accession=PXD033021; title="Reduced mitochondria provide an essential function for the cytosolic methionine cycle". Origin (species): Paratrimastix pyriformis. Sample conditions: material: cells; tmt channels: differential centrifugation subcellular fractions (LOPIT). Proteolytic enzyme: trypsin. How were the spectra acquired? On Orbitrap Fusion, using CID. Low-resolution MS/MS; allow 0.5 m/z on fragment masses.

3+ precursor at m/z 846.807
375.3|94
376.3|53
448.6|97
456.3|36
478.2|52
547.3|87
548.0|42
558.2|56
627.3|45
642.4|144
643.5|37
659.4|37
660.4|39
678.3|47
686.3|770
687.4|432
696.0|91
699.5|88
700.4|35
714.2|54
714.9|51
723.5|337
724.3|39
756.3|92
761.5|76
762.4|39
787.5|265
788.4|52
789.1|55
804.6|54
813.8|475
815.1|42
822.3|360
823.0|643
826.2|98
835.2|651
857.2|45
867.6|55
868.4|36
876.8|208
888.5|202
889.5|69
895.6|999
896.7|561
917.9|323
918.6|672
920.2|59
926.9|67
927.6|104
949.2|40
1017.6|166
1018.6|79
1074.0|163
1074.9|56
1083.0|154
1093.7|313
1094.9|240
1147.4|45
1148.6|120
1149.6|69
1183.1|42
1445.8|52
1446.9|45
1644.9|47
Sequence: [TMT6plex]-LISVGPVPTPSLMETTPTIEAR
Confidence: near certain, 99%
Close rivals: none
PTMs: a TMT 6/10/11-plex tag on the N-terminus
Elemental formula: C110[13C]4H193N26[15N]O35S
Theoretical neutral mass: 2537.3978 Da
Source protein: alkaline phosphatase (PAPYR_6924, A0ABQ8UGM5)
Ion assignments:
y3 375.3
b2 456.3
b4 642.4
b4+i 643.5
y6 686.3
y6+i 687.4
b12^2 696.0
b5 699.5
b5+i 700.4
y13^2 723.5
b13^2 761.5
y7 787.5
y7+i 788.4
y15^2 822.3
b14^2 826.2
b15^2 876.8
y8 888.5
y8+i 889.5
b7 895.6
b7+i 896.7
b16-H2O^2 917.9
y18^2 949.2
y9 1017.6
y9+i 1018.6
b19-H2O^2 or b19-NH3^2 1074.0
b19^2 1083.0
b9 1093.7
b9+i 1094.9
b20^2 1147.4
y10 1148.6
y10+i 1149.6
y13 1445.8
y13+i 1446.9